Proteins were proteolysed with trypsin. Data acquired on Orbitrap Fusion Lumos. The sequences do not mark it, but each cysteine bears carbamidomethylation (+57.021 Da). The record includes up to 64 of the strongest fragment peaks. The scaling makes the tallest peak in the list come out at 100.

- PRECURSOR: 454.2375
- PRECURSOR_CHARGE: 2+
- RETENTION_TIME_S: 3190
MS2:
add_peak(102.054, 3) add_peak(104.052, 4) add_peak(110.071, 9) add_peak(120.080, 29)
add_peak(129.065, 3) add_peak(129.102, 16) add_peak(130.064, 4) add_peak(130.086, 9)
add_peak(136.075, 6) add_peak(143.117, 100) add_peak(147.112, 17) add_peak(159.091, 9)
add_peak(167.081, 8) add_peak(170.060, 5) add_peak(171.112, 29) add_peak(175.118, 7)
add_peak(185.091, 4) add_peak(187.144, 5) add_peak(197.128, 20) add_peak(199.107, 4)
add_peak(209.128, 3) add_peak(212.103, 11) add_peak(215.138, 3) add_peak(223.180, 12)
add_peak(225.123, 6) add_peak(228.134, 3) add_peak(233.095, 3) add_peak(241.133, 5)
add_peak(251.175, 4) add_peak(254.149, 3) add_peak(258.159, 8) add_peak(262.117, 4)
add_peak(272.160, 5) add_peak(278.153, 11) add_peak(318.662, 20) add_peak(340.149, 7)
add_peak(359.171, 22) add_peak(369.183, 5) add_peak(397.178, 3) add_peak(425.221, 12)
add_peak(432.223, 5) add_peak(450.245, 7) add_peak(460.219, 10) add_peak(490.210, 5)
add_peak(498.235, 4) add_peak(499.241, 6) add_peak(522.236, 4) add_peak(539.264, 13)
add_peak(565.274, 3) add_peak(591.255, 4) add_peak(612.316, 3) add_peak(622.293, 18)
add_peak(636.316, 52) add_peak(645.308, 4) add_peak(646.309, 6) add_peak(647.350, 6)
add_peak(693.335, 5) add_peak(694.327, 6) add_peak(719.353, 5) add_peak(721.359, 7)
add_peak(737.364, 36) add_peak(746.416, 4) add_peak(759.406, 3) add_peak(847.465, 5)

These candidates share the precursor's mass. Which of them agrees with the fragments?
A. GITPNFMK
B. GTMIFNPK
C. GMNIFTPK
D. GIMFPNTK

GITPNFMK, listed as A. How many b and y ions does each candidate match? 10 for A, 1 for B, 1 for C and 4 for D.

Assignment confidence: almost certain
Annotated peaks: 143.117 a2, 636.316 y5, 737.364 y6, 171.112 b2, 120.080 immonium F, 359.171 PNF internal, 318.662 y5(2+), 197.128 IT-H2O internal, 147.112 y1, 129.102 y1-H2O, 539.264 y4, 425.221 y3, 278.153 y2, 212.103 PN internal, 460.219 TPNF internal, 130.086 y1-NH3, 490.210 PNFM internal, 272.160 b3, 187.144 IT-CO internal, 719.353 y6-H2O, 369.183 y6(2+), 522.236 y4-NH3, 104.052 immonium M, 199.107 TP internal, 262.117 NF internal, 612.316 b6-H2O, 215.138 IT internal, 254.149 b3-H2O